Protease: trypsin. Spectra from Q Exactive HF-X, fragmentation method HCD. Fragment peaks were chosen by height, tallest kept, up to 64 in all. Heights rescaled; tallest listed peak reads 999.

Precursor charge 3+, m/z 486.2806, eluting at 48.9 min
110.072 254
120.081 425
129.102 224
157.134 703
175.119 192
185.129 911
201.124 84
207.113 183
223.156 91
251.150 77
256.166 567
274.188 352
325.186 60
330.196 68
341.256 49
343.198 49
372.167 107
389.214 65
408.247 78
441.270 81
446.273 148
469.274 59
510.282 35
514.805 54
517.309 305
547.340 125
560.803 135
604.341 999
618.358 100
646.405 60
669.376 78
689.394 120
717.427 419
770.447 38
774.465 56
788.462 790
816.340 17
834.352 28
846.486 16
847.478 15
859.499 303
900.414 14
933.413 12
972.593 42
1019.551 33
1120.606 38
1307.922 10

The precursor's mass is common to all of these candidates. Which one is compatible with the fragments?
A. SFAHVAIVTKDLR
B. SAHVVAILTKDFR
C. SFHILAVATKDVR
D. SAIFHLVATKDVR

SFHILAVATKDVR, listed as C.

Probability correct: 0.99
Peak assignments:
- immonium H, 110.072
- immonium F, 120.081
- y1, 175.119
- a2, 207.113
- y2, 274.188
- KDV internal, 343.198
- b3, 372.167
- y3, 389.214
- y11+++, 408.247
- y4, 517.309
- y5, 618.358
- b6, 669.376
- y6, 689.394
- y7-H2O, 770.447
- y7, 788.462
- y8, 859.499
- y9, 972.593
Likely also present: LAALSASLAR/2 at m/z 486.80, with b2 185.129, b3 256.166, y4 446.273, y6 604.341, y7 717.427